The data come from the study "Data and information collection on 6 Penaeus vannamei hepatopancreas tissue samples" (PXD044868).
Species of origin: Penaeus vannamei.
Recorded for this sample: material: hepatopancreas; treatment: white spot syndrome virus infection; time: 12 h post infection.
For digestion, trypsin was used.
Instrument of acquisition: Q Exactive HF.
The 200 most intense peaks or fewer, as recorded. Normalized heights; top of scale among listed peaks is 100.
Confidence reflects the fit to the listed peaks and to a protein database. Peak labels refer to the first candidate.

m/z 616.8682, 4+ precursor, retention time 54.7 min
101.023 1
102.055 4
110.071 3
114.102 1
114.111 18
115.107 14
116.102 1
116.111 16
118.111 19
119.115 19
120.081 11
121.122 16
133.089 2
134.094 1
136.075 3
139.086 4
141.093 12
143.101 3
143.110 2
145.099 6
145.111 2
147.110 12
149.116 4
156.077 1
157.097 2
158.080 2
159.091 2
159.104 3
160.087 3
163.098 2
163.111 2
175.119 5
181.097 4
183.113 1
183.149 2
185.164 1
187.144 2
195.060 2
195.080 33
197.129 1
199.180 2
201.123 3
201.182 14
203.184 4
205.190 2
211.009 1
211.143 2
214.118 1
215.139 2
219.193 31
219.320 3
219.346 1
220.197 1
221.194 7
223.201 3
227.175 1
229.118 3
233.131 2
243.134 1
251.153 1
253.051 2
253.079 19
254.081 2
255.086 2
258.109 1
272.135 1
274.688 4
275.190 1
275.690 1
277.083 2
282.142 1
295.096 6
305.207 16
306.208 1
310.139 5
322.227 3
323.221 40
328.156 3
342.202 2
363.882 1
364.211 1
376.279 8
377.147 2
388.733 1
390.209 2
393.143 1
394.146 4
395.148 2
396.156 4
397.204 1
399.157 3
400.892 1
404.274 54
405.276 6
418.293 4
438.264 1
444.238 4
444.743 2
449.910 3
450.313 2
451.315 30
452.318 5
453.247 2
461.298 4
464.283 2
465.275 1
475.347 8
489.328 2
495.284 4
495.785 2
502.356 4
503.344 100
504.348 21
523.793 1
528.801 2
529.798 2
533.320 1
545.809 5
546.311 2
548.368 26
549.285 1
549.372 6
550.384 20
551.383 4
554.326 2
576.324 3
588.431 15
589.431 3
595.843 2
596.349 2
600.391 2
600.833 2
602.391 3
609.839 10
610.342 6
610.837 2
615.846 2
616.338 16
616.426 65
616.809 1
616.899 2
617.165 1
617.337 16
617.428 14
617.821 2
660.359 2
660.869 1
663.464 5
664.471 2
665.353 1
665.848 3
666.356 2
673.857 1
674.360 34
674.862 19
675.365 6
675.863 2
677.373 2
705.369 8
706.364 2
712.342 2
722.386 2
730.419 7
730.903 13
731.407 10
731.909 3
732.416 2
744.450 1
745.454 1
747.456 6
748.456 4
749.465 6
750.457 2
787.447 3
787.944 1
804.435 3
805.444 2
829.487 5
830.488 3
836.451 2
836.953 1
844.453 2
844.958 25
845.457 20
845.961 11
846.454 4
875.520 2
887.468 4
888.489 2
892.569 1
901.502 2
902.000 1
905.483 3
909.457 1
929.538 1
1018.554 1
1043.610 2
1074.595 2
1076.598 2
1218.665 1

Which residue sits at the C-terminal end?
Lysine, written K.

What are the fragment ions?
451.315 → y(1) +K(+304.21)
550.384 → y(2) +V
663.464 → y(3) +L
388.733 → b(4)^2
875.520 → b(5) +V
438.264 → b(5)^2
495.284 → b(6)^2 +N
545.809 → b(7)^2 +T
1218.665 → b(8) +Q
609.839 → b(8)^2
674.360 → b(9)^2 +E
730.903 → b(10)^2 +L
787.447 → b(11)^2 +L
844.958 → b(12)^2 +D
901.502 → b(13)^2 +L
929.538 → y(14)-17^2
660.359 → b(3)-17
600.833 → b(8)-18^2
665.353 → b(9)-18^2
665.848 → b(9)-17^2
722.386 → b(10)-17^2
836.451 → b(12)-17^2
342.202 → internal LLD
102.055 → imm(E)
114.102 → reporter
114.111 → reporter
115.107 → reporter
116.102 → reporter
116.111 → reporter
118.111 → reporter
119.115 → reporter
121.122 → reporter
452.318 → y(1) iso1
495.785 → b(6)^2 iso1
546.311 → b(7)^2 iso1
551.383 → y(2) iso1
610.342 → b(8)^2 iso1
664.471 → y(3) iso1
666.356 → b(9)-17^2 iso1
674.862 → b(9)^2 iso1
675.365 → b(9)^2 iso2
675.863 → b(9)^2 iso3
731.407 → b(10)^2 iso1
731.909 → b(10)^2 iso2
732.416 → b(10)^2 iso3
787.944 → b(11)^2 iso1
836.953 → b(12)-17^2 iso1
845.457 → b(12)^2 iso1
845.961 → b(12)^2 iso2
902.000 → b(13)^2 iso1

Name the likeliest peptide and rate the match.
- (+304.21)-RESVVNTQELLDLLVK(+304.21) | very high, 99%

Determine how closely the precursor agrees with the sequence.
A theoretical m/z of 616.8703 puts the error at -3.4 ppm.

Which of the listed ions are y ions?
y1, y2 and y3.

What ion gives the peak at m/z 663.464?
m/z 663.464 is y(3): the last 3 residues (LVK), charge 1+.